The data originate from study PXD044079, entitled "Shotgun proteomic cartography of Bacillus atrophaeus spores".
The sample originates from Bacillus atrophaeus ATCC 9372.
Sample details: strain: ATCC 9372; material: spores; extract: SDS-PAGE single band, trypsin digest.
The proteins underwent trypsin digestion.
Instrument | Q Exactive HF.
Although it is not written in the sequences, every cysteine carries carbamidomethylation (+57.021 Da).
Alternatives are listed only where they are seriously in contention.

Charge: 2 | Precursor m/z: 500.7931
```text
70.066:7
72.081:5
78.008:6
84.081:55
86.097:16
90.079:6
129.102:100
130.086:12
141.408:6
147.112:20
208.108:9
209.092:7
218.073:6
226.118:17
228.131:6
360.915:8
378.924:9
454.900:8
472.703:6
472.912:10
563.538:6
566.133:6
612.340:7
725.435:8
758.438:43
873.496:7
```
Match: KNPTNLSVK
Confidence in the match: 0.90
Modified residues: none
Chemical formula: C43H77N13O14
Error: +0.4 ppm
Bonds covered: 2 of 8
Order taken from the database: K1-N2, P3-V8
Fragment assignments:
```text
70.066:7 = imm P
72.081:5 = imm V
78.008:6 = n/a
84.081:55 = imm K-17
86.097:16 = imm L/I
90.079:6 = n/a
129.102:100 = y_1-18
130.086:12 = y_1-17
141.408:6 = n/a
147.112:20 = y_1
208.108:9 = n/a
209.092:7 = n/a
218.073:6 = n/a
226.118:17 = b_2-17
228.131:6 = n/a
360.915:8 = n/a
378.924:9 = n/a
454.900:8 = n/a
472.703:6 = n/a
472.912:10 = n/a
563.538:6 = n/a
566.133:6 = n/a
612.340:7 = n/a
725.435:8 = n/a
758.438:43 = y_7
873.496:7 = n/a
```